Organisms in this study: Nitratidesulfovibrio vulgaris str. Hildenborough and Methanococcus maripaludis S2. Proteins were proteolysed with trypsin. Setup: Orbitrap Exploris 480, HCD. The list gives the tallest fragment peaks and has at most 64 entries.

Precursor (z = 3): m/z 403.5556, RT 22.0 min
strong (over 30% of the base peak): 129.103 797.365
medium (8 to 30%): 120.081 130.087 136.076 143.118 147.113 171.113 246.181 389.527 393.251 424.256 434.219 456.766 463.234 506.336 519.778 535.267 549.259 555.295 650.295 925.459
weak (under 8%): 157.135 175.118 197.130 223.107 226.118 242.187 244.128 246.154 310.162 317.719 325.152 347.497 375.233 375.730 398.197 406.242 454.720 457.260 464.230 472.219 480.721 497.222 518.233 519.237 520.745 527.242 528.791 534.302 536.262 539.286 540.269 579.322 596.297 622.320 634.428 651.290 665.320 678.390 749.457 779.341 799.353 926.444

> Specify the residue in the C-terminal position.
That is arginine (R).

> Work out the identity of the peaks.
175.118 y1 +R, 246.154 y2 +A, 434.219 y4 +GM, 535.267 y5 +T, 650.295 y6 +D, 797.365 y7 +F, 925.459 y8 +K, 463.234 y8++, 519.778 y9++ +L, 555.295 y10++ +A, 171.113 b2 +VA, 454.720 y8-NH3++, 143.118 a2, 120.081 imm(F)

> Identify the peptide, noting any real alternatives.
VALKFDTGMAR
Estimated probability: 99%

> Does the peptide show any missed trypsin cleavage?
The missed-cleavage count is 1, with no cut after K4.

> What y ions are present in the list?
y1, y2, y4, y5, y6, y7, y8, y9 and y10.